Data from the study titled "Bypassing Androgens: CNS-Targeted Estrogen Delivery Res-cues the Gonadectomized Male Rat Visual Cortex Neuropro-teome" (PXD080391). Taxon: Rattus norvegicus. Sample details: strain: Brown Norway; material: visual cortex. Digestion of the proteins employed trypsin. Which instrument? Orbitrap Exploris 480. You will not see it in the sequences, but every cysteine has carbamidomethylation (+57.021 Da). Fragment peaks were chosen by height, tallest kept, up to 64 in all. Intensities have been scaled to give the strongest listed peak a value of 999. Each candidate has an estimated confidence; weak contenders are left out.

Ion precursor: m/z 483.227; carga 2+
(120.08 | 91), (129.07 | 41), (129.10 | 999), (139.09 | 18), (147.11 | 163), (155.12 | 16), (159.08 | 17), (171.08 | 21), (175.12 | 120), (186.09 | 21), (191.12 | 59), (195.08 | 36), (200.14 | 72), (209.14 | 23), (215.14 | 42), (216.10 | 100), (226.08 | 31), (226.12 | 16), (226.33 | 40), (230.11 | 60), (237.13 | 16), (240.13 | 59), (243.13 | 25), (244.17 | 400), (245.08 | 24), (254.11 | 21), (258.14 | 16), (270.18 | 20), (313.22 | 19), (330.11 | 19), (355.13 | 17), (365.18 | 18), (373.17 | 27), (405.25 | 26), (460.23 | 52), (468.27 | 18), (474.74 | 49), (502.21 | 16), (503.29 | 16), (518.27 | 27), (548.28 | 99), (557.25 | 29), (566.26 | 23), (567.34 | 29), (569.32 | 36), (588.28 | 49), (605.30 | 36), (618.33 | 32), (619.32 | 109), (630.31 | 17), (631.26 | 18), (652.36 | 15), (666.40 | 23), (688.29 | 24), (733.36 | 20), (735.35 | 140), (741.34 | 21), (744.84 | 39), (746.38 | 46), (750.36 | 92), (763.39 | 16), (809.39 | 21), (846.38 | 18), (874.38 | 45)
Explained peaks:
y1 +R 175.12
y5 548.28
y6 +A 619.32
y7 +M 750.36
b2 +TN 216.10
y8-18 846.38
b3-17 330.11
Assignment: TNMASSAQR
Confidence in the match: 90%
Other possibilities: -
Chemical formula: C36H64N14O15S
Calculated monoisotopic mass: 964.4396 Da
Intensity explained: 14%
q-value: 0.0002
Protein: Centrin 2 (Cetn2, G3V9W0)
Location: 171-179
Organism: Rattus norvegicus
Observed mass: 964.439 Da
Stretches of unproven order: T1-N2, S5-Q8